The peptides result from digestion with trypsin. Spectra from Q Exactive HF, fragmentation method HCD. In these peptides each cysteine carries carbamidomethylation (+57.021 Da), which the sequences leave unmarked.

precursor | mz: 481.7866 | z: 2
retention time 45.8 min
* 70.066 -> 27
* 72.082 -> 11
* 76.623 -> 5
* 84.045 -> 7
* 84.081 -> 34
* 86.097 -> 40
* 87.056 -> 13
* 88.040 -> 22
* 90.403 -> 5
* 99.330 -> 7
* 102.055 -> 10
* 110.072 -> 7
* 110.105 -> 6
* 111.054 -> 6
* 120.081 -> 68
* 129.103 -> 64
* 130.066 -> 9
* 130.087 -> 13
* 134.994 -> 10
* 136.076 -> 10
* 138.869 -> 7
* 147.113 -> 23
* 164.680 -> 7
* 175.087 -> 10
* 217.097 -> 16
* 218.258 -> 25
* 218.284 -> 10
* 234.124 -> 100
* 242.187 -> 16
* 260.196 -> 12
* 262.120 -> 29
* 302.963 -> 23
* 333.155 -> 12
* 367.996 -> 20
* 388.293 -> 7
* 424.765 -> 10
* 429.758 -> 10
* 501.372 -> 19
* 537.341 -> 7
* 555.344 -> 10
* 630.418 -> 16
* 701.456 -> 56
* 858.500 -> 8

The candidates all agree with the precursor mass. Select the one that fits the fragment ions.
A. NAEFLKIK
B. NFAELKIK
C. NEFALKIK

B = NFAELKIK.

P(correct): 99%
Fragment matches:
| m/z | ion |
|---|---|
| 147.113 | y1 |
| 260.196 | y2 |
| 388.293 | y3 |
| 501.372 | y4 |
| 630.418 | y5 |
| 701.456 | y6 |
| 424.765 | y7++ |
| 262.120 | b2 |
| 333.155 | b3 |
| 129.103 | y1-H2O |
| 130.087 | y1-NH3 |
| 242.187 | y2-H2O |
| 87.056 | a1 |
| 234.124 | a2 |
| 84.045 | Imm-E-H2O |
| 84.081 | Imm-K-NH3 |
| 86.097 | Imm-L/I |
| 102.055 | Imm-E |
| 120.081 | Imm-F |